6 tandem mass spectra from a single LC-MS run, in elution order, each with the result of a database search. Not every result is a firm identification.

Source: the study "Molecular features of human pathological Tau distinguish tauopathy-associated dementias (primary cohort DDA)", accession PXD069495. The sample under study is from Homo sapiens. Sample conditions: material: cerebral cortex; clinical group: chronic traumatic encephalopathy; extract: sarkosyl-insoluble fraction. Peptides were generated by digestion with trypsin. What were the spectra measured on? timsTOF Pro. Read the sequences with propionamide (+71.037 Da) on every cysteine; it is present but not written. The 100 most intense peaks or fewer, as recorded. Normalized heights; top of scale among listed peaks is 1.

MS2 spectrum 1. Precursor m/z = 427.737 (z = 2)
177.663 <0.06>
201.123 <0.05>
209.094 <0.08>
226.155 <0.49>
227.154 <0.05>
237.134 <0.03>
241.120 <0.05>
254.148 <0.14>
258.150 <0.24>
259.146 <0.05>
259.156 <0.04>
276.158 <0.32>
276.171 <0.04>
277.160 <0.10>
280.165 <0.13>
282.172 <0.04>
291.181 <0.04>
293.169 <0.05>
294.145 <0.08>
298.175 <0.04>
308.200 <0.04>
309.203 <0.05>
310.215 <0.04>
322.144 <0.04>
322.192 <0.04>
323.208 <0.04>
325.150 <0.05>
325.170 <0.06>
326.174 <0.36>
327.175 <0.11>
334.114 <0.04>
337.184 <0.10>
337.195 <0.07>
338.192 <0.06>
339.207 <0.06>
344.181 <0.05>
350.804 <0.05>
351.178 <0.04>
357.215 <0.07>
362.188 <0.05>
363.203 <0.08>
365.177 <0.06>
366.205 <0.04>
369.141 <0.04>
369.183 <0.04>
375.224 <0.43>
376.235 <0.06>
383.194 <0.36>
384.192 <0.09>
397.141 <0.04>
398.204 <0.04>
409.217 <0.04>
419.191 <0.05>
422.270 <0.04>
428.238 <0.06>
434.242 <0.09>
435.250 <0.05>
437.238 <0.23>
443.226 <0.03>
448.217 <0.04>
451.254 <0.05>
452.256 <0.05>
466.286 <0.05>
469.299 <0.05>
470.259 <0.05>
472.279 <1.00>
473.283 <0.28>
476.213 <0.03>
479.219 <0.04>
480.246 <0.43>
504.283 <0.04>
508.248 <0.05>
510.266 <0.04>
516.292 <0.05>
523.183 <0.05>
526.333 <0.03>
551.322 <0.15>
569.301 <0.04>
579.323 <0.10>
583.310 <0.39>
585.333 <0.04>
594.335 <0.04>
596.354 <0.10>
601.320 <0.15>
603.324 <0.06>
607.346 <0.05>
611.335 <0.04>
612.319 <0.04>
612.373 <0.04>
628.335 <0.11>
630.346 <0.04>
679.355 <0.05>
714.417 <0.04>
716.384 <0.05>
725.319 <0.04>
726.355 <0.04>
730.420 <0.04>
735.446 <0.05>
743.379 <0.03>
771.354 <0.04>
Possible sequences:
1. GT(-h2o)LEPVEK, fairly confident
Peak assignments: 276.16 y2+, 375.22 y3+, 472.28 y4+, 601.32 y5+, 714.42 y6+, 254.15 b3+, 383.19 b4+, 480.25 b5+, 579.32 b6+, 258.15 y2-H2O+, 357.22 y3-H2O+, 583.31 y5-H2O+, 365.18 b4-H2O+, 226.16 a3+, 551.32 a6+, 326.17 internal-T(-h2o)LE, 277.16 y2+ 13C, 327.18 internal-T(-h2o)LE 13C, 473.28 y4+ 13C

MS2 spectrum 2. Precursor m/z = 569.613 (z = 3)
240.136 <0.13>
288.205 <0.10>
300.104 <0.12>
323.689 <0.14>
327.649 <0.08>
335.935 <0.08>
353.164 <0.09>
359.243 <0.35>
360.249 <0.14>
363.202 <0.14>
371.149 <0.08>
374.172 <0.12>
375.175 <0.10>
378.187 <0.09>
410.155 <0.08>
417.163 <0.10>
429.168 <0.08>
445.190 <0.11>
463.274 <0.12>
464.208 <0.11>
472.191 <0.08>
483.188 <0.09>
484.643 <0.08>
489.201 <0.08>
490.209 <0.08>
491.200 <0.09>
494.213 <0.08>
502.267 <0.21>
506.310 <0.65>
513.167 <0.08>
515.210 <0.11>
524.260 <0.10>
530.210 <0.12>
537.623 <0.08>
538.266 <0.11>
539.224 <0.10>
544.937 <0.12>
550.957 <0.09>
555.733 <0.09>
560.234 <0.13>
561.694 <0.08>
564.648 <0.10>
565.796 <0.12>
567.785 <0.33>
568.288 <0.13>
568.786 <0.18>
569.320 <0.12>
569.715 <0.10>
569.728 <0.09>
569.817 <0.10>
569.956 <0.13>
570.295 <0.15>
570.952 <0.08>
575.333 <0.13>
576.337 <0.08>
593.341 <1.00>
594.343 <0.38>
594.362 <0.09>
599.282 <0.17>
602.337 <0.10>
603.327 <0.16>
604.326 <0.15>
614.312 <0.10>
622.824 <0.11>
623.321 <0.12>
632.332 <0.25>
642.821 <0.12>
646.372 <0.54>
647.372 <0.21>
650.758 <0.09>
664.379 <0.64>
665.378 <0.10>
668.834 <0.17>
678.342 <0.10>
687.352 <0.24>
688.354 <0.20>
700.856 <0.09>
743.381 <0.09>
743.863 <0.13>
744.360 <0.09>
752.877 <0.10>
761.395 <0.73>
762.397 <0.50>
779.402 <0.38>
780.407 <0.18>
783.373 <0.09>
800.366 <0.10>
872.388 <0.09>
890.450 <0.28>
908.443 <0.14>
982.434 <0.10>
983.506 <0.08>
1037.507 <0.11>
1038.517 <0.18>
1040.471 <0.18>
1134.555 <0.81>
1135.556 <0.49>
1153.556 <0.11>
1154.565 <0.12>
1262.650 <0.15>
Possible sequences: no reliable match

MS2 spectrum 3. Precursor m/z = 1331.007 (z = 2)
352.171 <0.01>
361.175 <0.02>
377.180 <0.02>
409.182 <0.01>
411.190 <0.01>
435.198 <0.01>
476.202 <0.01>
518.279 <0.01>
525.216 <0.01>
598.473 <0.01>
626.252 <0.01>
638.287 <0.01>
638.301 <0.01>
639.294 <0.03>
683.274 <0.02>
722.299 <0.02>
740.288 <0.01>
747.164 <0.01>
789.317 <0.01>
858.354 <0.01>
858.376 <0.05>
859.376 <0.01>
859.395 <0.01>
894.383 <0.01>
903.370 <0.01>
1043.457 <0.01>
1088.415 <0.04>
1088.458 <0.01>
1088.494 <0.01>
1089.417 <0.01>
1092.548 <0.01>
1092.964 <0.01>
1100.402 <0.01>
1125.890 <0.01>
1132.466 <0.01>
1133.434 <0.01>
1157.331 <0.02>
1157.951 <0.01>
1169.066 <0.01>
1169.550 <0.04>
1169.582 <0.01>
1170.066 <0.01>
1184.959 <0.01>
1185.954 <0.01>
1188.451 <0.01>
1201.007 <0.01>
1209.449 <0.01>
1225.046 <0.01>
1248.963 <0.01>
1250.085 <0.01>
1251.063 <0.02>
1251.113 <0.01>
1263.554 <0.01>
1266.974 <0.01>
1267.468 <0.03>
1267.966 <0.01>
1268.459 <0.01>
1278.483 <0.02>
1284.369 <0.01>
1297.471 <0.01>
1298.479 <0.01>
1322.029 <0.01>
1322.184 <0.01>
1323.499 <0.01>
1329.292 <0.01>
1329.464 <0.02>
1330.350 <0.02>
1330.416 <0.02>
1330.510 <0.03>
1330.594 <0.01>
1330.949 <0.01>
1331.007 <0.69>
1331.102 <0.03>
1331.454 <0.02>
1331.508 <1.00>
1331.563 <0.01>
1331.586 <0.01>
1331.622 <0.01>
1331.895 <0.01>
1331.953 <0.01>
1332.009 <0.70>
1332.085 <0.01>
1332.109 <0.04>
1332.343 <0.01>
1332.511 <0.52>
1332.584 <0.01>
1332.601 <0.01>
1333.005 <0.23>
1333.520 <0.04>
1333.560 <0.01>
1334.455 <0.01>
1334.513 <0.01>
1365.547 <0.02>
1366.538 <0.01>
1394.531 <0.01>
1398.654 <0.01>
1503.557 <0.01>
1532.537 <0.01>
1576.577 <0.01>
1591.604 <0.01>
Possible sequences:
1. GAYGGGYGGYDDYGGYN(deam)DGYGFGSDR, leaning
Peak assignments: 377.18 y3+, 638.29 y6+, 858.38 y8+, 1088.42 y10+, 1365.55 y13+, 1266.97 y24++, 626.25 b7+, 683.27 b8+, 740.29 b9+, 903.37 b10+, 1133.43 b12+, 722.30 b9-H2O+, 1278.48 b13-H2O+, 1331.01 p++, 859.38 y8+ 13C, 1089.42 y10+ 13C, 1267.47 y24++ 13C, 1267.97 y24++ 13C2, 1268.46 y24++ 13C3, 1331.51 p++ 13C

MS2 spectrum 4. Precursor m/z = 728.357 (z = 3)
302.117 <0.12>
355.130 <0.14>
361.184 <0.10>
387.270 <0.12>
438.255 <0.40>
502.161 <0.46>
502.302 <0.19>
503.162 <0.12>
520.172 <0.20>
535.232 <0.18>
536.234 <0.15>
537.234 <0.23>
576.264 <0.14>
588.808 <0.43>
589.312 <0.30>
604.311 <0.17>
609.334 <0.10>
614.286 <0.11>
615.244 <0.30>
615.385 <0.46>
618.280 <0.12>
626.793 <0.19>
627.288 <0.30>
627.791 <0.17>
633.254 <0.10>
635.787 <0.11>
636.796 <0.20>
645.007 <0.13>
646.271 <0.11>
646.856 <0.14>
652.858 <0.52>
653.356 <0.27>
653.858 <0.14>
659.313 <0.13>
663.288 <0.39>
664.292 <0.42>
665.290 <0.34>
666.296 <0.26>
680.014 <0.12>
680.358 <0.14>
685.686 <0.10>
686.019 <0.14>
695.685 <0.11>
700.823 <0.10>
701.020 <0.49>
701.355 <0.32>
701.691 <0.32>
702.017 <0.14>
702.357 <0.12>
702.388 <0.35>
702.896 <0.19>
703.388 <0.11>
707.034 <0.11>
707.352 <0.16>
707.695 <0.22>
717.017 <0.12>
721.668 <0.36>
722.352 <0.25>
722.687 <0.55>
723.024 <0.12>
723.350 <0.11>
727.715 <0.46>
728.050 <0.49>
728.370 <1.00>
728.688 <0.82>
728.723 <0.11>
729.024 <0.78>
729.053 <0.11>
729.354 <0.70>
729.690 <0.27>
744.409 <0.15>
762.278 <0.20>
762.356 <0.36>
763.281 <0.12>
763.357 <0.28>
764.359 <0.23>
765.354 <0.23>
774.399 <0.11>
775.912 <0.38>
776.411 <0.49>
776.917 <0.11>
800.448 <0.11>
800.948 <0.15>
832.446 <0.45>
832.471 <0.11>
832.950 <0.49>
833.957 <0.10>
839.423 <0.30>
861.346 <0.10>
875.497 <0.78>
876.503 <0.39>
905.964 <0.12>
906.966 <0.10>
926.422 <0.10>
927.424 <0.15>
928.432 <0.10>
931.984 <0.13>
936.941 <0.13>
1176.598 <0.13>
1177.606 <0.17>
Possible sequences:
1. EGADM(diox)LMVKPGM(ox)PYLDIVR, tentative
2. EGADMLM(diox)VKPGM(ox)PYLDIVR, tentative
Positional isomers that this scan does not fully resolve.
Protein match: Delta-aminolevulinic acid dehydratase (ALAD, P13716)
Species: Homo sapiens
Peak assignments, assuming the first: 387.27 y3+, 502.30 y4+, 615.39 y5+, 875.50 y7+, 438.26 y7++, 1176.60 y10+, 588.81 y10++, 652.86 y11++, 702.39 y12++, 905.96 y15++, 355.13 b4-H2O+, 762.28 b7-H2O+, 861.35 b8-H2O+, 646.27 b12-NH3++, 722.35 p-H2O+++, 722.69 p-NH3+++, 302.12 internal-PGM(ox), 589.31 y10++ 13C, 653.36 y11++ 13C, 653.86 y11++ 13C2, 702.90 y12++ 13C, 723.02 p-NH3+++ 13C, 763.28 b7-H2O+ 13C, 876.50 y7+ 13C, 1177.61 y10+ 13C

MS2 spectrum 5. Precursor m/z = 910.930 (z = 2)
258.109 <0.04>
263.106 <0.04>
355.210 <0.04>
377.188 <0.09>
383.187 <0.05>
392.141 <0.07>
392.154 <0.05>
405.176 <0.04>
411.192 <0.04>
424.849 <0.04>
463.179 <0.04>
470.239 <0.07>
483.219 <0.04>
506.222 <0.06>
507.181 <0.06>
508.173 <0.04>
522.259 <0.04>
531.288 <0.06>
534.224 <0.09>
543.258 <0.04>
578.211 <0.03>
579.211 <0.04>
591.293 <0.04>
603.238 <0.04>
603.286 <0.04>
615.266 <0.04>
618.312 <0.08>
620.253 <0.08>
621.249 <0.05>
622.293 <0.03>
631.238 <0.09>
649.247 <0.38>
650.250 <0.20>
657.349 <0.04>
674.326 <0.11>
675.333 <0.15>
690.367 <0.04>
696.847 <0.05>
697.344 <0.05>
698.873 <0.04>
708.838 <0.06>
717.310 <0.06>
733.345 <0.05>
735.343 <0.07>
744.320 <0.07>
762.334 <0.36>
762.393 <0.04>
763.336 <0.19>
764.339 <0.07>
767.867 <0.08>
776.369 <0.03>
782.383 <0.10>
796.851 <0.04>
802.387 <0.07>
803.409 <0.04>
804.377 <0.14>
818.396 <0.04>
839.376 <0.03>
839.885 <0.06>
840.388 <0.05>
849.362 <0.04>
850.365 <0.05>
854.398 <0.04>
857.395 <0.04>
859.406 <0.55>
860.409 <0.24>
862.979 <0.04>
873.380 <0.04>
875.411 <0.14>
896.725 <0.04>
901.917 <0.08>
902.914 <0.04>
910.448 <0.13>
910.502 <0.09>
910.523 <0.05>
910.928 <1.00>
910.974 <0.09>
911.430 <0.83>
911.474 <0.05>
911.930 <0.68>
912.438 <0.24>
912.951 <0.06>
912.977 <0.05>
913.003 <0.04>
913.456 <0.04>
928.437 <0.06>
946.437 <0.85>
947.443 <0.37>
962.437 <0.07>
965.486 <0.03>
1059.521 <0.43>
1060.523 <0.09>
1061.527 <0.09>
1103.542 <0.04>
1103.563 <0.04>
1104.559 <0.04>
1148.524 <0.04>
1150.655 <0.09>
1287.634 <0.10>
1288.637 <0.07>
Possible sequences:
1. AADFEDLLSGQGFN(deam)AHK, confident
Protein match: Auxilin (DNAJC6, O75061)
Species: Homo sapiens
Peak assignments: 355.21 y3+, 470.24 y4+, 674.33 y6+, 802.39 y7+, 859.41 y8+, 946.44 y9+, 1059.52 y10+, 1287.63 y12+, 708.84 y13++, 782.38 y14++, 839.89 y15++, 258.11 b3+, 405.18 b4+, 534.22 b5+, 649.25 b6+, 762.33 b7+, 875.41 b8+, 962.44 b9+, 928.44 y9-H2O+, 631.24 b6-H2O+, 744.32 b7-H2O+, 857.40 b8-H2O+, 506.22 a5+, 621.25 a6+, 901.92 p-H2O++, 910.93 p++, 650.25 b6+ 13C, 763.34 b7+ 13C, 764.34 b7+ 13C2, 840.39 y15++ 13C, 860.41 y8+ 13C, 911.43 p++ 13C, 911.93 p++ 13C2, 912.44 p++ 13C3, 947.44 y9+ 13C, 1060.52 y10+ 13C, 1061.53 y10+ 13C2, 1288.64 y12+ 13C

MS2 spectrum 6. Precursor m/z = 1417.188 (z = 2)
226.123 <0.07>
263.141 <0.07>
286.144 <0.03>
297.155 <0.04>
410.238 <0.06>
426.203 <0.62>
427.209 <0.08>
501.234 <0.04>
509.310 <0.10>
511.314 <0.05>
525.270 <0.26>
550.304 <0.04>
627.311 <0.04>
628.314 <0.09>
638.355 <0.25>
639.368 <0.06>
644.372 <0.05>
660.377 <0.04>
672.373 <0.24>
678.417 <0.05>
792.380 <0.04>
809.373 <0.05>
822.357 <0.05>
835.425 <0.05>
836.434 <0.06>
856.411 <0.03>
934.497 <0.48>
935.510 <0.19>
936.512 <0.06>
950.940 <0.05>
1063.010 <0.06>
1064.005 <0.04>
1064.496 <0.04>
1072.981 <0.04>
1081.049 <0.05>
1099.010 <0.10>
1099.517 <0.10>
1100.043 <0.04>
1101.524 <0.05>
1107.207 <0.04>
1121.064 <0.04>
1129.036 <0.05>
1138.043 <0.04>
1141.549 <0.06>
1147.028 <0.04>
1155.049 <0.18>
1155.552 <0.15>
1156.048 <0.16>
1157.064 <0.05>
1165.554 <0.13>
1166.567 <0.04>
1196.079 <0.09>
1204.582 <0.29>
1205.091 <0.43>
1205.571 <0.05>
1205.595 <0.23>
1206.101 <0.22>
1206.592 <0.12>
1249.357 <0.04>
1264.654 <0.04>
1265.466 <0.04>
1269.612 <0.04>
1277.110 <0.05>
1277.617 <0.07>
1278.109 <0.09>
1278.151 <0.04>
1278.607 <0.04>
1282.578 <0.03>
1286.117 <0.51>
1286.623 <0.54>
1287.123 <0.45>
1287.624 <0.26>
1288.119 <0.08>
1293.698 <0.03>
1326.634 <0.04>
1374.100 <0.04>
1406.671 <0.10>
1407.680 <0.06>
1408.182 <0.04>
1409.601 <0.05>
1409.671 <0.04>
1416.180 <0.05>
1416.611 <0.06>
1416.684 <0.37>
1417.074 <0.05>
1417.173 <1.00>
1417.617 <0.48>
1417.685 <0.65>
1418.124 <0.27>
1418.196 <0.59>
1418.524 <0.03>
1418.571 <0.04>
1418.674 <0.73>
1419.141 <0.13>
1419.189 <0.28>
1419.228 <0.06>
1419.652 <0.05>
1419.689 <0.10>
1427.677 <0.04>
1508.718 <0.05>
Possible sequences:
1. DQAVAVQHSVEEITDNYPQAIVYPF, leaning
Peak assignments: 263.14 y2+, 426.20 y3+, 525.27 y4+, 638.36 y5+, 934.50 y8+, 1326.63 y11+, 1427.68 y12+, 1406.67 b13+, 1063.01 b19++, 1155.05 b21++, 1204.58 b22++, 1286.12 b23++, 1409.67 y12-H2O+, 1196.08 b22-NH3++, 1277.11 b23-H2O++, 297.16 internal-PQA, 410.24 internal-PQAI, 509.31 internal-PQAIV, 672.37 internal-PQAIVY, 427.21 y3+ 13C, 1155.55 b21++ 13C, 1156.05 b21++ 13C2, 1205.09 b22++ 13C, 1205.60 b22++ 13C2, 1206.10 b22++ 13C3, 1277.62 b23-H2O++ 13C, 1278.11 b23-H2O++ 13C2, 1278.61 b23-H2O++ 13C3, 1286.62 b23++ 13C, 1287.12 b23++ 13C2, 1287.62 b23++ 13C3, 1407.68 b13+ 13C